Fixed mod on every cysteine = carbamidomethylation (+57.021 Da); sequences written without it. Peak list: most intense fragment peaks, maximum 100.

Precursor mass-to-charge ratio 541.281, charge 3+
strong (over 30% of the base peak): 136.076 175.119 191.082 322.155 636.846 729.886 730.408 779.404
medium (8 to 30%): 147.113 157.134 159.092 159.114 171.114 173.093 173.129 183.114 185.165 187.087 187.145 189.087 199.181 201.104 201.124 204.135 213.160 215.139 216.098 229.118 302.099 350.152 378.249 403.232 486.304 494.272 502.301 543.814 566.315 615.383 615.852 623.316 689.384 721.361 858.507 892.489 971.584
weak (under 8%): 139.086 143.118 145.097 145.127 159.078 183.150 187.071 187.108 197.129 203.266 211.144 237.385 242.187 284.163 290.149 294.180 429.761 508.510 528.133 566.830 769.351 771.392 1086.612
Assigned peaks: none
Candidates: not identified

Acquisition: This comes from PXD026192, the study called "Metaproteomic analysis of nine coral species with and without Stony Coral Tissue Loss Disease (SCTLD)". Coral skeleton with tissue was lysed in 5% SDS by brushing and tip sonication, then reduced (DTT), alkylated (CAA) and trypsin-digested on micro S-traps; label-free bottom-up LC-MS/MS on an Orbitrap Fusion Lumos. Sample details: organism: Colpophyllia natans; material: coral nubbin (tissue with skeleton). The protein sample was treated with trypsin for digestion. These spectra were measured on Orbitrap Fusion Lumos.